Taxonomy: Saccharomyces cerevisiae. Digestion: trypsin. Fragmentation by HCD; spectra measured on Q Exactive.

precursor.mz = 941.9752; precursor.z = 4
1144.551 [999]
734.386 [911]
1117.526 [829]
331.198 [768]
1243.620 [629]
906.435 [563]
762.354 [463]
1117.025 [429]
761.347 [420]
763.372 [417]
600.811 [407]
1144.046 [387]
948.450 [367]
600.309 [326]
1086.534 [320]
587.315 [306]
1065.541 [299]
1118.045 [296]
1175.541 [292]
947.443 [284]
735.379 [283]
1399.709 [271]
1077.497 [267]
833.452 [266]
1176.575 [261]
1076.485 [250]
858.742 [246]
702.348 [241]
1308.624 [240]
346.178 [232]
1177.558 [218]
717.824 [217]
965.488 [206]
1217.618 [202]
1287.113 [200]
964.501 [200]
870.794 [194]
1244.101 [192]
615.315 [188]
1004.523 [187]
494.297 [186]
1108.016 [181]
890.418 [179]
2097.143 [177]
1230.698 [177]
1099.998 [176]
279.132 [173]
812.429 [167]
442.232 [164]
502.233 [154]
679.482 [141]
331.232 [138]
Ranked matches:
* LGAEM[Oxidation]LAGFPTLLSLPFTSSLEYNETMVFQQPSK picked at isotope +2: 0.90
Modifications: oxidation on M5; Formula: C171H264N38O53S2; Explained intensity: 41%; Bonds covered: 11 of 33; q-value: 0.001; Taxon: Saccharomyces cerevisiae; Neutral mass: 3763.872 Da (M+2 peak); Residues whose order the peaks leave open: L1-A7, G8-F9, P10-L12, L13-L15, P16-Y23, N24-E25, P32-K34
Labelled peaks: y3 at 331.198, y5 at 587.315, y6 at 734.386, y7 at 833.452, y8 at 964.501, y9 at 1065.541, y11 at 1308.624, y19++ at 1117.025, b7 at 702.348, b9 at 906.435, b12 at 1217.618, y4-NH3 at 442.232, y10-H2O at 1176.575, y10-NH3 at 1177.558, y19-H2O++ at 1108.016, b11-H2O at 1086.534, int. FPT at 346.178, y19++ isotope at 1117.526